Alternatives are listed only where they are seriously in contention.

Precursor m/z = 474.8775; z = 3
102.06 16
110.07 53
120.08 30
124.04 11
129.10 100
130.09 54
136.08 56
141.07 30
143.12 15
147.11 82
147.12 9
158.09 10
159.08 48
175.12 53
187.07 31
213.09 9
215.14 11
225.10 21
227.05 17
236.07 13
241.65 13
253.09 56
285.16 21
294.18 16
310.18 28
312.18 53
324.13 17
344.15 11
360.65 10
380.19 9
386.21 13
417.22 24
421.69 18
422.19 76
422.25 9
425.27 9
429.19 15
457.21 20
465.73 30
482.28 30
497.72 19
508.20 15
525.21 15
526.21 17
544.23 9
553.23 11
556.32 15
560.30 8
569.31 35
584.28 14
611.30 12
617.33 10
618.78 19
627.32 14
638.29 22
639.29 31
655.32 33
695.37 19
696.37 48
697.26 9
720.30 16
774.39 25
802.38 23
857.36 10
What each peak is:
- 175.12: y1+
- 110.07: imm(H)
- 312.18: y2+
- 159.08: a2+
- 569.31: y5+
- 187.07: b2+
- 482.28: y4+
- 285.16: y5++
- 497.72: y8++
- 618.78: y10++
- 720.30: y6+
- 102.06: imm(E)
- 429.19: y7++
- 241.65: y4++
- 553.23: y9-H2O++
- 857.36: y7+
- 158.09: y1-NH3+
- 425.27: y3+
- 380.19: internal IEH
Suggested sequence: GEIEHHC[Trioxidation]SGLHR (0.90)
Modifications: trioxidation on C7
Calculated monoisotopic mass: 1421.6106 Da
Precursor mass error: +0.0 ppm
Bonds covered: 9 of 11
Taxon: Mus musculus
Neutral mass: 1421.611 Da
Order not shown by the fragments: G1-E2, I3-E4

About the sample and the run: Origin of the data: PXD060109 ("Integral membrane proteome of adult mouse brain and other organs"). Sample: Mus musculus. Recorded for this sample: genotype: wild type; material: bladder; extract: integral membrane fraction (carbonate-extracted); time: adult. The peptides result from digestion with trypsin.